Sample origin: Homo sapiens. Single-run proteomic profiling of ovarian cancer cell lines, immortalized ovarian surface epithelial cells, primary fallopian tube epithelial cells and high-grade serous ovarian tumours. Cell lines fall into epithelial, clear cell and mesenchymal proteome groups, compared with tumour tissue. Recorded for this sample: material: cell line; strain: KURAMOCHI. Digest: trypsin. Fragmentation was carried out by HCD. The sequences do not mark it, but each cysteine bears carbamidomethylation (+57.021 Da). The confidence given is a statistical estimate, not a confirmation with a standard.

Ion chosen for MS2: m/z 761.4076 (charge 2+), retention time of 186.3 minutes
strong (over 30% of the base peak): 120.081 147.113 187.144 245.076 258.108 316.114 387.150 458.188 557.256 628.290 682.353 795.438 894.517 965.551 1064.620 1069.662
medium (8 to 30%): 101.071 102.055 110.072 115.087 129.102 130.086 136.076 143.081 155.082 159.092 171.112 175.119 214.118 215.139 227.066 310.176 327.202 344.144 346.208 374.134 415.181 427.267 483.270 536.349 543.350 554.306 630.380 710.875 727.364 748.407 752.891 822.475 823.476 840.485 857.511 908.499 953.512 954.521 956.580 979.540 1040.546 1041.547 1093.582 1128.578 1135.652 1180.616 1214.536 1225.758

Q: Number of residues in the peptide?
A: 14 residues in total.

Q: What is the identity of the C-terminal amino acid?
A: The residue is lysine (K).

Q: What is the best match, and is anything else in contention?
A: {"[Carbamyl]-VDEAVAVLQAHQAK": "99%"}

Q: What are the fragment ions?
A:
101.07  immonium Q
102.06  immonium E
110.07  immonium H
115.09  a1
129.10  y1-H2O
130.09  y1-NH3
143.08  b1
147.11  y1
171.11  AV internal
227.07  DE-H2O internal
245.08  DE internal
258.11  b2
316.11  DEA internal
346.21  y3
387.15  b3
415.18  DEAV internal
458.19  b4
483.27  y4
554.31  y5
557.26  b5
628.29  b6
727.36  b7
752.89  precursor-NH3²⁺
894.52  y8
965.55  y9
1064.62  y10
1135.65  y11

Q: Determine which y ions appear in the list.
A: y1, y3, y4, y5, y8, y9, y10 and y11.

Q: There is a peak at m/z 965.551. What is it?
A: m/z 965.551 is labelled y9, which refers to the last 9 residues (AVLQAHQAK), charge 1+.